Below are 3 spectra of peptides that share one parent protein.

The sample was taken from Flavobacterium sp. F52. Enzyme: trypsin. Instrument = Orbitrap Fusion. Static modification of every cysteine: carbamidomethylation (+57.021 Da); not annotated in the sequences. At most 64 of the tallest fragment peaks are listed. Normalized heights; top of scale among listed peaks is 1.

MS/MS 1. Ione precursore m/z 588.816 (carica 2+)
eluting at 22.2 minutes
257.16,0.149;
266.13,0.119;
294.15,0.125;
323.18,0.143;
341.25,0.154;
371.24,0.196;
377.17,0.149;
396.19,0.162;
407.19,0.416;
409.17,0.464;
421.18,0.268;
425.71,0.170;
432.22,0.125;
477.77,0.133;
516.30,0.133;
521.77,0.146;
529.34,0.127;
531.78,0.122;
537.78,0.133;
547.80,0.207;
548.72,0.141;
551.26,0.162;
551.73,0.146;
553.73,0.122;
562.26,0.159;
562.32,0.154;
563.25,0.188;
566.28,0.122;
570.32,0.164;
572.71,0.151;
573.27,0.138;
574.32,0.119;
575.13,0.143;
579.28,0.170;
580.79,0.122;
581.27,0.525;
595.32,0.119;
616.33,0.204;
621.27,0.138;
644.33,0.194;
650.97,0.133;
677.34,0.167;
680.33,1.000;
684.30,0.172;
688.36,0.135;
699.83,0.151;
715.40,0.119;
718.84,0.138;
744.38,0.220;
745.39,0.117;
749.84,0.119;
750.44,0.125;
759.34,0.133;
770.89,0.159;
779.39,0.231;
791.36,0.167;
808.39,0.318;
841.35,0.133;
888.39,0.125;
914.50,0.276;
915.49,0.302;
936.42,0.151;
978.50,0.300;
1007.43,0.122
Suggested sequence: VVGLQTAVDM[Oxidation]K, 99%
Annotation: 294.15 is y2, 409.17 is y3, 562.26 is y5-NH3, 579.28 is y5, 616.33 is y6-CH4SO, 680.33 is y6, 750.44 is b8-H2O, 791.36 is y7-NH3, 808.39 is y7, 978.50 is y9

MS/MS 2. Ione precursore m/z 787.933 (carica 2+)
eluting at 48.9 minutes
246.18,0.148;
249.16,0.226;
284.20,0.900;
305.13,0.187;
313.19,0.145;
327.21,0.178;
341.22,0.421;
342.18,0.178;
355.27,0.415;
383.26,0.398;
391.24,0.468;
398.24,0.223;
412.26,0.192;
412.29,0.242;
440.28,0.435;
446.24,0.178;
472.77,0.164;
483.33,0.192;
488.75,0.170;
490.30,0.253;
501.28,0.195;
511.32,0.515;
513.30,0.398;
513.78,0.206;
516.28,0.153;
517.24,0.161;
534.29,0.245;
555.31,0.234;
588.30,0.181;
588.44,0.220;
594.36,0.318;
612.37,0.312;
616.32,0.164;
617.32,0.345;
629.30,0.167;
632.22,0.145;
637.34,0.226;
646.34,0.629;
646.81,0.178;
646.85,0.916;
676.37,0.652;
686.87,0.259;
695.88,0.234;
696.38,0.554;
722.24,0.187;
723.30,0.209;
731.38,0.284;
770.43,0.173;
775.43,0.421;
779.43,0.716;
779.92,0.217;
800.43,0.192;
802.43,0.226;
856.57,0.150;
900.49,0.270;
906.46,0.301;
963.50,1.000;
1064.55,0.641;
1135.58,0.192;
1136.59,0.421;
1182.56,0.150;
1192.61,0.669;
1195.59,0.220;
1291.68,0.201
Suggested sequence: IAVVGATGMVGEVMLK, 99%
Annotation: 284.20 is b3, 383.26 is b4, 391.24 is y3, 412.29 is a5, 440.28 is b5, 490.30 is y4, 511.32 is b6, 588.30 is y12-NH3++, 594.36 is b7-H2O, 612.37 is b7, 637.34 is y13-H2O++, 646.34 is y13++, 676.37 is y6, 686.87 is y14-H2O++, 695.88 is y14++, 731.38 is y15++, 775.43 is y7, 779.43 is p-NH3++, 800.43 is b9, 906.46 is y8, 963.50 is y9, 1064.55 is y10, 1135.58 is y11, 1192.61 is y12, 1291.68 is y13

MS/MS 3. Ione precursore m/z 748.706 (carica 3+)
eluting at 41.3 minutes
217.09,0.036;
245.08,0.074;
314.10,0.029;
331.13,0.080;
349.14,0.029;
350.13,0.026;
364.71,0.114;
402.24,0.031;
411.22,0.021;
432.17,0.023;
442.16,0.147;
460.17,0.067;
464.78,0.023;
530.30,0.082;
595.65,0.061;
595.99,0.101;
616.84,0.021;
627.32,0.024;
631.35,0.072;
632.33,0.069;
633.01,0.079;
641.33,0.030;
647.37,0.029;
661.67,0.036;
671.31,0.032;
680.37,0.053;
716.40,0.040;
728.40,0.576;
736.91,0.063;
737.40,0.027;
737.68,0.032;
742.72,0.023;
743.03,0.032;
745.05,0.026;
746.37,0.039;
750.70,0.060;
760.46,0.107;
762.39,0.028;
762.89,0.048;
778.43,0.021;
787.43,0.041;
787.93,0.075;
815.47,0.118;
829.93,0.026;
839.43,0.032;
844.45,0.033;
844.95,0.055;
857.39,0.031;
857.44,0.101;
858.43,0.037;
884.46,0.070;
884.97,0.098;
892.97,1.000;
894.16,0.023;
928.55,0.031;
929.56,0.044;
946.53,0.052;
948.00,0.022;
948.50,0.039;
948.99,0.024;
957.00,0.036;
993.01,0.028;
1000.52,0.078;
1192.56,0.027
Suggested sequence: DESQPNTLNMWIVADNLRK, 99%
Annotation: 217.09 is a2, 245.08 is b2, 314.10 is b3-H2O, 442.16 is b4-H2O, 460.17 is b4, 464.78 is y8++, 671.31 is internal PNTLNM, 680.37 is y11++, 716.40 is y6, 736.91 is y12++, 743.03 is p-NH3+++, 778.43 is y13-H2O++, 787.43 is y13++, 787.93 is y13++ 13C, 815.47 is y7, 844.45 is y14++, 844.95 is y14++ 13C, 884.46 is y15-NH3++, 884.97 is y15-NH3++ 13C, 892.97 is y15++, 928.55 is y8, 948.00 is y16-H2O++, 948.50 is y16-NH3++, 957.00 is y16++, 1000.52 is y17++

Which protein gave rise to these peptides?
Aspartate-semialdehyde dehydrogenase (asd, A0A444W2M9, Flavobacterium anhuiense).

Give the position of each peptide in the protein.
IAVVGATGMVGEVMLK (3-18), VVGLQTAVDMK (52-62), DESQPNTLNMWIVADNLRK (292-310).

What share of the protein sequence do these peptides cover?
Residue count: 46 covered of 329 total (14%).